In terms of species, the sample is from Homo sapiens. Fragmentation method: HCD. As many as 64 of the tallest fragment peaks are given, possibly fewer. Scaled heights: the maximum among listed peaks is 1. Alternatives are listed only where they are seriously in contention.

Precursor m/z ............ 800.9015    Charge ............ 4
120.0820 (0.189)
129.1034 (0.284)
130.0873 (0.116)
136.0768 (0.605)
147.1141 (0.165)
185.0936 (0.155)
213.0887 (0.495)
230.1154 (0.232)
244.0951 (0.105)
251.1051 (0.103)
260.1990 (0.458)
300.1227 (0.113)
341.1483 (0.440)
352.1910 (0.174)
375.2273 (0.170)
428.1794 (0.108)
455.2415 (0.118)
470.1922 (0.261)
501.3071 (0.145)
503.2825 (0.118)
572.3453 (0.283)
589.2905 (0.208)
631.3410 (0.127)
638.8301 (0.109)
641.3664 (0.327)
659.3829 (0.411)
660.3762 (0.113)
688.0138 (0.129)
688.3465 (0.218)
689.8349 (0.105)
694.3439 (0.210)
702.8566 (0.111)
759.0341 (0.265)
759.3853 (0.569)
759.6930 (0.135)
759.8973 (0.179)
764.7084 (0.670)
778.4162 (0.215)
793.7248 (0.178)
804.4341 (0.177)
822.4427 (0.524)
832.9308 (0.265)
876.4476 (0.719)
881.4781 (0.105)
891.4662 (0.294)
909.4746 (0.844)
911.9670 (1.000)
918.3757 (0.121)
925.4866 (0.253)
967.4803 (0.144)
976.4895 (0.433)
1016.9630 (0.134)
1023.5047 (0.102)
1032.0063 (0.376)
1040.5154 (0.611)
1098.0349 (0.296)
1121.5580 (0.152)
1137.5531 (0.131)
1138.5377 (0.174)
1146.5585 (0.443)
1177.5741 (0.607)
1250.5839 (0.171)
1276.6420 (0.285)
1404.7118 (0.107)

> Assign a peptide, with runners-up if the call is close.
KVTTAASYSPDQEASFLQVHDFFQQDLK
Est. probability: 99%
Alternative assignments: n/a

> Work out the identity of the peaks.
120.0820 = imm F; 129.1034 = y1-H2O; 130.0873 = y1-NH3; 136.0768 = imm Y; 147.1141 = y1; 185.0936 = int SP; 213.0887 = int PD; 230.1154 = int AAS; 244.0951 = int DQ; 251.1051 = int SY; 260.1990 = y2; 300.1227 = int SPD; 341.1483 = int PDQ; 375.2273 = y3; 428.1794 = int SPDQ; 455.2415 = b9²⁺; 470.1922 = int PDQE; 501.3071 = b5; 503.2825 = y4; 572.3453 = b6; 589.2905 = y9²⁺; 631.3410 = y5; 638.8301 = y10²⁺; 641.3664 = b7-H2O; 659.3829 = b7; 689.8349 = b13²⁺; 694.3439 = y11-NH3²⁺; 702.8566 = y11²⁺; 764.7084 = y19³⁺; 778.4162 = y6; 793.7248 = y20³⁺; 804.4341 = b8-H2O; 822.4427 = b8; 832.9308 = y13²⁺; 876.4476 = y14²⁺; 881.4781 = a9; 891.4662 = b9-H2O; 909.4746 = b9; 911.9670 = y15²⁺; 925.4866 = y7; 967.4803 = y16-H2O²⁺; 976.4895 = y16²⁺; 1032.0063 = y17-NH3²⁺; 1040.5154 = y8; 1098.0349 = y18²⁺; 1121.5580 = b11; 1137.5531 = y19-H2O²⁺; 1146.5585 = y19²⁺; 1177.5741 = y9; 1276.6420 = y10; 1404.7118 = y11

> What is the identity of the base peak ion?
The signal at m/z 911.9670 corresponds to y15²⁺, namely the last 15 residues (ASFLQVHDFFQQDLK), charge 2+.

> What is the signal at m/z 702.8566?
The m/z 702.8566 peak is y11²⁺, meaning the last 11 residues (QVHDFFQQDLK), charge 2+.

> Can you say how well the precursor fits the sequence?
theoretical_mz=800.8938; error=+9.6 ppm.

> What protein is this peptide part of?
Voltage-dependent calcium channel gamma-4 subunit (CACNG4, Q9UBN1), residues 285 to 312.